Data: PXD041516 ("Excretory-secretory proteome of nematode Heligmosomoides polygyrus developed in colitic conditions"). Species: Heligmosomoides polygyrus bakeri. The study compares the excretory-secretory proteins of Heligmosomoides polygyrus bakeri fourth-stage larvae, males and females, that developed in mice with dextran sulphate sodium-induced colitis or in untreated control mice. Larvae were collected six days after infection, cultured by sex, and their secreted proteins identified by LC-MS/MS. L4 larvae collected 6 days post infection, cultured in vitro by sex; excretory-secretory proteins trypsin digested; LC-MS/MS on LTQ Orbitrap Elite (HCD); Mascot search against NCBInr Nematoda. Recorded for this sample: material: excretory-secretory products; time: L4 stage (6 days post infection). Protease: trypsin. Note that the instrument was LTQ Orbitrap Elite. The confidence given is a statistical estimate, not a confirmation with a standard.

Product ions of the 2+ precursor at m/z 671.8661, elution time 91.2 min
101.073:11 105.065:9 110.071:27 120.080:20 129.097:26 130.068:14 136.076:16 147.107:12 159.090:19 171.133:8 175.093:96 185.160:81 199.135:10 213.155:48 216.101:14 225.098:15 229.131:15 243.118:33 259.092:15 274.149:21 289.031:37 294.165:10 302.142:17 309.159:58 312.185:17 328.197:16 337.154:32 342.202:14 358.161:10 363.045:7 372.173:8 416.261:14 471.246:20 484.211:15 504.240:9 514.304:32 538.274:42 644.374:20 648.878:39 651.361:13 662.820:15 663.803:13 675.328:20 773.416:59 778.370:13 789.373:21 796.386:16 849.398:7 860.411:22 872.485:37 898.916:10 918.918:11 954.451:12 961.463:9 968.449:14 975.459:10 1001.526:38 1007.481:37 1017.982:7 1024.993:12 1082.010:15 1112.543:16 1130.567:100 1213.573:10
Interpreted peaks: [(416.261, "y(3)"), (644.374, "y(5)"), (773.416, "y(6)"), (872.485, "y(7)"), (1001.526, "y(8)"), (1130.567, "y(9)"), (342.202, "b(3)"), (471.246, "b(4)"), (358.161, "internal EEV")]
Match: VIEEVEEVIQR [99%]
PTMs: none
Elemental formula: C58H99N15O21
Precursor mass error: +2.7 ppm
Bonds covered: 6 of 10
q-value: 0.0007
From protein: Immunoglobulin I-set domain protein (HPBE_LOCUS6283, A0A3P8B708)
Position in protein: 1792-1802